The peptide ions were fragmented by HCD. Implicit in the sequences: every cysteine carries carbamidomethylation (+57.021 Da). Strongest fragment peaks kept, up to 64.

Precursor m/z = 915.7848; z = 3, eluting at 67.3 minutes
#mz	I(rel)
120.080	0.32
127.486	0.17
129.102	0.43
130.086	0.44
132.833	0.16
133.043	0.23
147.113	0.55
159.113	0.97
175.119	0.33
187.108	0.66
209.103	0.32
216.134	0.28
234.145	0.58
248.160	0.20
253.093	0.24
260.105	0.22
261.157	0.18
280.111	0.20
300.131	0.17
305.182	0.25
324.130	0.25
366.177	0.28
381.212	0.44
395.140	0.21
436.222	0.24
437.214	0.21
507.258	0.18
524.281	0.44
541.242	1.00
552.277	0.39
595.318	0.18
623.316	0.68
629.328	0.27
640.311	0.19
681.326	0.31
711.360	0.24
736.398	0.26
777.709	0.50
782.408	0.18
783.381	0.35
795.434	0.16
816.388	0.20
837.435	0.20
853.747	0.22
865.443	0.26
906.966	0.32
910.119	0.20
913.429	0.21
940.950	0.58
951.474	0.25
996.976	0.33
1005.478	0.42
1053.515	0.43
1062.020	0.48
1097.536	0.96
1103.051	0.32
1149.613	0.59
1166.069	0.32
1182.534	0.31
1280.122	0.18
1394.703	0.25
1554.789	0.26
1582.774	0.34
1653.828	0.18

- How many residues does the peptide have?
  Its length is 24 residues.

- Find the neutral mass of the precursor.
  From (m/z − 1.00728) × 3 we get 2744.333 Da.

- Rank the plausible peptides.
  SVLDHALESLDNLRPGDCIVCFSK
Probability correct: 0.99

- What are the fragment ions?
  147.113: y1; 234.145: y2; 381.212: y3; 541.242: y4; 640.311: y5; 913.429: y7; 1182.534: y10; 783.381: y13^2; 940.950: y16^2; 1005.478: y17^2; 1062.020: y18^2; 1097.536: y19^2; 1166.069: y20^2; 1280.122: y22^2; 853.747: y22^3; 187.108: b2; 552.277: b5; 623.316: b6; 736.398: b7; 865.443: b8; 782.408: b14^2; 996.976: b18^2; 1053.515: b19^2; 1103.051: b20^2; 129.102: y1-H2O; 130.086: y1-NH3; 216.134: y2-H2O; 524.281: b10-H2O^2; 159.113: a2; 595.318: a6; 910.119: precursor-NH3^3; 209.103: int. HA; 253.093: int. DH; 260.105: int. VC; 324.130: int. DHA; 366.177: int. LDH; 395.140: int. CFS; 437.214: int. LDHA; 120.080: imm F; 133.043: imm C(cam)